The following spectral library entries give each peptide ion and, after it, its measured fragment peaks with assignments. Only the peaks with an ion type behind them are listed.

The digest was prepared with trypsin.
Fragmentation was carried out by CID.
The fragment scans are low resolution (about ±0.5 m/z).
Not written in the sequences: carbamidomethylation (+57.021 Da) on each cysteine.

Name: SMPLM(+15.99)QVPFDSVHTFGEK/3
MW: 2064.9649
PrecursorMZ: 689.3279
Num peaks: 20
276.14 2 y2
333.28 2 y3
429.12 2 b4
452.88 12 y8++
510.20 4 y9++
610.94 38 y16-H2O+++
632.52 23 y11++
682.05 7 y12++
718.39 20 y6
719.40 5 y6 13C
737.22 11 y13-H2O++ or y13-NH3++
746.08 12 y13++
819.63 40 y14++
876.13 8 y15++
904.54 4 y8
924.73 100 y16++
1019.47 5 y9
1020.58 4 y9 13C
1263.65 14 y11
1264.59 7 y11 13C
Posterior probability: 99%